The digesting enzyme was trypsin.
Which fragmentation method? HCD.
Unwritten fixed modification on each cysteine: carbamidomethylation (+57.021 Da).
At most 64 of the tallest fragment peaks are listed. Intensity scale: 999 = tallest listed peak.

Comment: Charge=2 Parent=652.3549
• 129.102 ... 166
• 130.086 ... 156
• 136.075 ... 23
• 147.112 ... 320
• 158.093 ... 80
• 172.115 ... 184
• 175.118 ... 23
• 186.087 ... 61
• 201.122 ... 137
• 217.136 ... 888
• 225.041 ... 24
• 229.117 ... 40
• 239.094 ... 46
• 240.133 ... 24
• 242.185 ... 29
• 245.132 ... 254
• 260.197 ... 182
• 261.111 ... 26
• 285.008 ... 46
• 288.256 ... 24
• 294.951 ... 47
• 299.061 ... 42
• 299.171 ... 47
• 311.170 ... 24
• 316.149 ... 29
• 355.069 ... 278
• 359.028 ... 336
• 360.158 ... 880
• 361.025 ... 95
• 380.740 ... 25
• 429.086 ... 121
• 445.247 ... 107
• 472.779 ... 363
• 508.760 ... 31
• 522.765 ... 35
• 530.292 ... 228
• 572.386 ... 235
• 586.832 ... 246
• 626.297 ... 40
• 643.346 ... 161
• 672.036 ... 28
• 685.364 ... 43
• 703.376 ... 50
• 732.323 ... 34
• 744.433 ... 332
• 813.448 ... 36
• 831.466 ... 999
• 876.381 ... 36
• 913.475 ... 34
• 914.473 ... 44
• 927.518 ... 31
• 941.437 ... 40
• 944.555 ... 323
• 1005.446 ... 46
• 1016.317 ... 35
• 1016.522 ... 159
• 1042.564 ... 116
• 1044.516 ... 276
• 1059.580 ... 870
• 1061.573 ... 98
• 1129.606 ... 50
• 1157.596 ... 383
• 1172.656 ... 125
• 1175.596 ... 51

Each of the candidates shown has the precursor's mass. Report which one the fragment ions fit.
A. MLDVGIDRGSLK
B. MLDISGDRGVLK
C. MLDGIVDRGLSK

Candidate B.

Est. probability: 99%
Peak identities:
| m/z | ion |
|---|---|
| 129.102 | y1-H2O |
| 130.086 | y1-NH3 |
| 147.112 | y1 |
| 201.122 | IS internal |
| 217.136 | a2 |
| 229.117 | LD internal |
| 242.185 | y2-H2O |
| 245.132 | b2 |
| 260.197 | y2 |
| 316.149 | DIS internal |
| 360.158 | b3 |
| 472.779 | y9^2+ |
| 522.765 | b10^2+ |
| 530.292 | y10^2+ |
| 572.386 | y5 |
| 586.832 | y11^2+ |
| 643.346 | prec-H2O^2+ |
| 732.323 | b7 |
| 744.433 | y7 |
| 813.448 | y8-H2O |
| 831.466 | y8 |
| 927.518 | y9-NH3 |
| 944.555 | y9 |
| 1016.522 | a10 |
| 1044.516 | b10 |
| 1059.580 | y10 |
| 1129.606 | a11 |
| 1157.596 | b11 |
| 1172.656 | y11 |